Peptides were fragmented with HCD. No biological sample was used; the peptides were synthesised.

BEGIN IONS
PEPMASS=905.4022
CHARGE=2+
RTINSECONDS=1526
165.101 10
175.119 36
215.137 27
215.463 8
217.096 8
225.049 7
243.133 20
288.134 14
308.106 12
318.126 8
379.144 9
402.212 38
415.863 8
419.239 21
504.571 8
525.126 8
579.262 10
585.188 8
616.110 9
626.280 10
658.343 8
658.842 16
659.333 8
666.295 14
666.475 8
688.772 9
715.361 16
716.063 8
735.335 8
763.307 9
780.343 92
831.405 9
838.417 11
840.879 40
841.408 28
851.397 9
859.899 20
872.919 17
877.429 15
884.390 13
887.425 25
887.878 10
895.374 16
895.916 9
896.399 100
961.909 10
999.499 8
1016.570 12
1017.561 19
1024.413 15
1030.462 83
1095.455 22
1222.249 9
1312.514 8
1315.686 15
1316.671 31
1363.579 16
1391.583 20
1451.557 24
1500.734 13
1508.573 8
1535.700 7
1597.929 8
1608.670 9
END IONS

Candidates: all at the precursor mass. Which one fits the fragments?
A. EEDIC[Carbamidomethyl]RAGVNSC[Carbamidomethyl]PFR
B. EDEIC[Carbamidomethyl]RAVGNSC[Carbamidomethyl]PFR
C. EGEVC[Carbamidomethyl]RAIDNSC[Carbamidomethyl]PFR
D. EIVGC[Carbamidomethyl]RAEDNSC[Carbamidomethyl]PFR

Answer: D

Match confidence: 0.99
Matched peaks:
- y1, 175.119
- a2, 215.137
- b2, 243.133
- y3-NH3, 402.212
- y3, 419.239
- y4, 579.262
- y10^2, 626.280
- y5, 666.295
- b6, 715.361
- y6-NH3, 763.307
- y6, 780.343
- y14^2, 840.879
- y7, 895.374
- precursor-H2O^2, 896.399
- y8, 1024.413
- b9, 1030.462
- y9, 1095.455
- a12, 1363.579
- b12, 1391.583
- y12-NH3, 1451.557